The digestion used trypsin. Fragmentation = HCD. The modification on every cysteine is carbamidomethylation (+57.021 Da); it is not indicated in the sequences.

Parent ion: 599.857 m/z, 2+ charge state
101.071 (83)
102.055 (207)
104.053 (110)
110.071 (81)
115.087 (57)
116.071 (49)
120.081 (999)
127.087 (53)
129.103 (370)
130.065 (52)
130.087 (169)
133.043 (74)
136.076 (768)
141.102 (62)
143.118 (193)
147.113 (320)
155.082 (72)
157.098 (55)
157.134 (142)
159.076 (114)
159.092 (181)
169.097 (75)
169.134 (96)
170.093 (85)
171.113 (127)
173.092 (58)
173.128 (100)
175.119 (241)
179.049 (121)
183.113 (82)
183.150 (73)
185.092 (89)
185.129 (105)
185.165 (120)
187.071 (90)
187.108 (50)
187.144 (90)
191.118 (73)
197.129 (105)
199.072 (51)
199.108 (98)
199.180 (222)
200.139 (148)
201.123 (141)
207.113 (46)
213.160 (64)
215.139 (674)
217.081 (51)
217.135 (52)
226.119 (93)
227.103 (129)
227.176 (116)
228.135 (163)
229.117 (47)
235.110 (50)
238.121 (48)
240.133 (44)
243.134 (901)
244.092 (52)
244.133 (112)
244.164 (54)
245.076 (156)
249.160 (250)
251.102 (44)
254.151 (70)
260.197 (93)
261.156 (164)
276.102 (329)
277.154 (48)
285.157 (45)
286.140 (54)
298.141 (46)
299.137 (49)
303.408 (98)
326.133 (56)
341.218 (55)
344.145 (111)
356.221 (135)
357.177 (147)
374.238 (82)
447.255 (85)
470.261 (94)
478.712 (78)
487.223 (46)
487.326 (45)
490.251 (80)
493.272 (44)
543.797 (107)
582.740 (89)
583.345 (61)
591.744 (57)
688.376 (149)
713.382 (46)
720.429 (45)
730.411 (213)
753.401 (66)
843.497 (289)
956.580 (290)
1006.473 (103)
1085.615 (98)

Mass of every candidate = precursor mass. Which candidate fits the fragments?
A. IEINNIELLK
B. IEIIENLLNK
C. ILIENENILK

Result: B, IEIIENLLNK. Counting the matched b and y ions gives 8 for A, 10 for B and 7 for C.

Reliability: secure
Fragment assignments: E immonium 102.055 | y1-H2O 129.103 | y1-NH3 130.087 | y1 147.113 | a2 215.139 | b2 243.134 | y2-NH3 244.133 | y2 261.156 | int(NLL) 341.218 | b3 356.221 | int(IEN) 357.177 | y3 374.238 | int(IIEN) 470.261 | y4 487.326 | y6-NH3 713.382 | y6 730.411 | y7 843.497 | y8 956.580 | y9 1085.615